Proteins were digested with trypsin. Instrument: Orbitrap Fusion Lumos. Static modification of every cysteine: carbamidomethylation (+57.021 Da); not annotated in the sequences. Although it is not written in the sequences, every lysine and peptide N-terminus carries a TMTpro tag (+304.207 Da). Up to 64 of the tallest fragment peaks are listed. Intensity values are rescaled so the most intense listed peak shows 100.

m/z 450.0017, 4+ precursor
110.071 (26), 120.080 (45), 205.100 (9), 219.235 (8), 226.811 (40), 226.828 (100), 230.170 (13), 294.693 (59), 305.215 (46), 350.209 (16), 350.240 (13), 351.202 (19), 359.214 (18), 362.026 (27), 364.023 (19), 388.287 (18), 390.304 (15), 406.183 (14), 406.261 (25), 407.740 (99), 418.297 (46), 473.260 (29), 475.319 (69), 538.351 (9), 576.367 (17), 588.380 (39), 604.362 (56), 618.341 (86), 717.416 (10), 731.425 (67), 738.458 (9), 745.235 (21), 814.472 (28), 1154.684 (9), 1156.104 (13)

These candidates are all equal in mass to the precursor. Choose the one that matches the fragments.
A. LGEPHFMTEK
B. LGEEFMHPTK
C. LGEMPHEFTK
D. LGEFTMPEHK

Candidate D: LGEFTMPEHK.

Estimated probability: 99%
Annotation:
imm. H: 110.071
imm. F: 120.080
y2^2: 294.693
intact tag: 305.215
y3-H2O^2: 350.209
y3^2: 359.214
a1: 390.304
y4^2: 407.740
b1: 418.297
y5^2: 473.260
b2: 475.319
a3: 576.367
y2: 588.380
b3: 604.362
y3: 717.416
y4: 814.472